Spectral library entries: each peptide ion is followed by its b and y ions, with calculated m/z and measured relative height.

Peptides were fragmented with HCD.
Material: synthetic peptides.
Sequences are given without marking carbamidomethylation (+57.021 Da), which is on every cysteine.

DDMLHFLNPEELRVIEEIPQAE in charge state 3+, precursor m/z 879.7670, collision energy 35
148.060  21 <y1>
219.098  28 <y2>
231.061  2 <b2>
347.156  7 <y3>
362.102  14 <b3>
444.209  100 <y4>
475.186  3 <b4>
557.293  4 <y5>
612.245  23 <b5>
759.313  16 <b6>
805.885  4 <b13^2>
855.419  5 <b14^2>
872.397  10 <b7>
911.961  6 <b15^2>
976.483  8 <b16^2>
986.440  9 <b8>
1027.531  5 <y9>
1041.004  49 <b17^2>
1097.546  17 <b18^2>

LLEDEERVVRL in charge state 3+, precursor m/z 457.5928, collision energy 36
132.102  9 <y1>
227.175  5 <b2>
288.203  5 <y2>
321.724  7 <y5^2>
386.245  16 <y6^2>
387.271  4 <y3>
450.767  23 <y7^2>
486.340  5 <y4>
508.280  14 <y8^2>
572.801  100 <y9^2>
629.344  50 <y10^2>
885.431  2 <b7>

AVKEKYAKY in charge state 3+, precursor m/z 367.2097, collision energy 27
171.113  17 <b2>
182.081  32 <y1>
272.642  10 <y4^2>
310.176  21 <y2>
381.213  22 <y3>
428.250  7 <b4>
459.774  8 <b8^2>
465.258  100 <y7^2>
514.792  48 <y8^2>
544.277  20 <y4>
672.372  16 <y5>
801.414  21 <y6>

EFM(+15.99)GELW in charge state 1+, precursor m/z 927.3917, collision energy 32
205.097  36 <y1>
277.118  55 <b2>
318.181  64 <y2>
424.154  100 <b3>
481.175  73 <b4>
610.218  100 <b5>
723.302  18 <b6>

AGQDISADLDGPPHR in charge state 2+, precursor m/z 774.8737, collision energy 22
372.151  33 <b4>
485.235  50 <b5>
506.283  33 <y4>
563.305  67 <y5>
678.332  17 <y6>
758.332  17 <b8>
791.416  33 <y7>
906.443  33 <y8>
977.480  33 <y9>
986.443  33 <b10>
1064.512  100 <y10>

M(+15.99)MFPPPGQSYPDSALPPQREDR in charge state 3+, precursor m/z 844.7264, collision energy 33
175.119  36 <y1>
279.083  41 <b2>
290.146  12 <y2>
426.152  28 <b3>
449.230  15 <y7^2>
584.807  25 <y10^2>
690.847  15 <y12^2>
703.348  30 <y5>
815.895  18 <y14^2>
908.435  22 <y16^2>
956.961  71 <y17^2>
1005.487  75 <y18^2>
1054.014  100 <y19^2>
1127.548  27 <y20^2>
1168.607  14 <y10>

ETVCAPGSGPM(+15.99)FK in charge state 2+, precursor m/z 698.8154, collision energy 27
231.098  5 <b2>
294.181  1 <y2>
330.166  4 <b3>
418.702  7 <y8^2>
454.221  2 <y9^2>
490.197  4 <b4>
534.236  6 <y10^2>
538.269  2 <y4>
561.234  5 <b5>
583.770  4 <y11^2>
595.291  4 <y5>
682.323  3 <y6>
739.344  5 <y7>
836.397  100 <y8>
907.434  26 <y9>
1067.465  23 <y10>
1166.533  5 <y11>

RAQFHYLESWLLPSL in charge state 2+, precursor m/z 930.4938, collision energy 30
219.134  14 <y2>
316.187  100 <y3>
356.204  1 <b3>
429.271  14 <y4>
458.743  6 <b7^2>
503.272  2 <b4>
523.264  21 <b8^2>
566.780  48 <b9^2>
640.331  7 <b5>
659.820  23 <b10^2>
716.362  21 <b11^2>
772.904  5 <b12^2>
803.395  5 <b6>
916.479  5 <b7>
1045.521  7 <b8>
1132.553  7 <b9>
1318.633  6 <b10>
1431.717  11 <b11>
1544.801  25 <b12>

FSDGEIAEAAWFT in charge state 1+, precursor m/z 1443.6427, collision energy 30
350.135  35 <b3>
536.199  100 <b5>
649.283  53 <b6>
720.320  65 <b7>
849.362  55 <b8>
920.400  80 <b9>
991.437  51 <b10>
1177.516  46 <b11>
1324.584  38 <b12>

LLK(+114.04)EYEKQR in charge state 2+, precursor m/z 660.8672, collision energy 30
175.119  15 <y1>
227.175  5 <b2>
303.178  11 <y2>
431.272  17 <y3>
469.313  24 <b3>
547.783  100 <y7^2>
560.315  13 <y4>
598.356  6 <b4>
604.325  54 <y8^2>
723.378  28 <y5>
852.421  58 <y6>
890.462  5 <b6>
1094.559  42 <y7>

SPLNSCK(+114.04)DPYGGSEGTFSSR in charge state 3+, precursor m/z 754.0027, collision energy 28
175.119  5 <y1>
185.092  15 <b2>
262.151  3 <y2>
298.176  9 <b3>
349.183  8 <y3>
412.219  9 <b4>
496.251  7 <y4>
499.251  12 <b5>
508.727  6 <b8^2>
557.253  4 <b9^2>
597.299  8 <y5>
622.781  34 <y12^2>
638.785  14 <b10^2>
654.321  34 <y6>
667.296  6 <b11^2>
680.294  6 <y13^2>
783.363  15 <y7>
870.395  15 <y8>
881.378  6 <y15^2>
901.420  6 <b7>
924.894  11 <y16^2>
927.417  27 <y9>
981.916  12 <y17^2>
984.438  100 <y10>
1016.447  32 <b8>
1038.458  11 <y18^2>
1147.501  15 <y11>
1244.554  32 <y12>
1359.581  7 <y13>